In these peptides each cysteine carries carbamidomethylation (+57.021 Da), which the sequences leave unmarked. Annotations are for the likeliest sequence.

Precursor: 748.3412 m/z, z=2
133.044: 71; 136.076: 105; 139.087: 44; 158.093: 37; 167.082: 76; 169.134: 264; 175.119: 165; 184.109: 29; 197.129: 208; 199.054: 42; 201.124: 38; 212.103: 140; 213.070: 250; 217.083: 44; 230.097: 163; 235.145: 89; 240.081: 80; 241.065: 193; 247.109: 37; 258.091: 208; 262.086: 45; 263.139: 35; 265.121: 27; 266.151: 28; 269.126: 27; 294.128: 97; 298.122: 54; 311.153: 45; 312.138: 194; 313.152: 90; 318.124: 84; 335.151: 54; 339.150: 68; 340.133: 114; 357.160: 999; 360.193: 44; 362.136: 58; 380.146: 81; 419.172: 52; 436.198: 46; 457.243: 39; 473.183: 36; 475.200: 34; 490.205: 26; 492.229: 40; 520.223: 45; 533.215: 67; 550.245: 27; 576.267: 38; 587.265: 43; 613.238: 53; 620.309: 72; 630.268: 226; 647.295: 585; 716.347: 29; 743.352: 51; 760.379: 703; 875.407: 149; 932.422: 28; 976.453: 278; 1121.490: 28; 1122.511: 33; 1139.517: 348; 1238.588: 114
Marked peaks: 133.044 = a1 | 136.076 = imm. Y | 158.093 = y1-NH3 | 169.134 = int(PV-CO) | 175.119 = y1 | 184.109 = int(PN-CO) | 197.129 = int(PV) | 212.103 = int(PN) | 217.083 = int(TD) | 230.097 = a2 | 235.145 = int(VY-CO) | 240.081 = b2-H2O | 247.109 = int(YT-H2O) | 258.091 = b2 | 262.086 = int(TC) | 263.139 = int(VY) | 265.121 = int(YT) | 313.152 = int(PNT) | 318.124 = y2-NH3 | 335.151 = y2 | 339.150 = b3-H2O | 357.160 = b3 | 360.193 = int(PVY) | 362.136 = int(YTD-H2O) | 380.146 = int(YTD) | 419.172 = y3-NH3 | 436.198 = y3 | 473.183 = int(PNTC) | 492.229 = a4 | 520.223 = b4 | 533.215 = y4-NH3 | 550.245 = y4 | 576.267 = int(PVYTD) | 630.268 = y5-NH3 | 647.295 = y5 | 743.352 = y6-NH3 | 760.379 = y6 | 875.407 = y7 | 976.453 = y8 | 1139.517 = y9 | 1238.588 = y10
ID: CPVYTDIPNTCR
Confidence in the match: 99%
PTMs: only the fixed ones | Formula: C62H98N18O21S2 | Calculated monoisotopic mass: 1494.6595 Da | Explained intensity: 79% | Cleavages seen: 10 of 11 | Protein: Uncharacterized protein (MGAL_10B087221, A0A8B6CZF3) | Position in protein: 1421-1432 | Observed mass: 1494.668 Da

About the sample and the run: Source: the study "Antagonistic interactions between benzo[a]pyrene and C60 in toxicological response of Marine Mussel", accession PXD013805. Sample species: Mytilus galloprovincialis. Enzymatic digestion was performed using trypsin. MS used: LTQ Orbitrap Velos.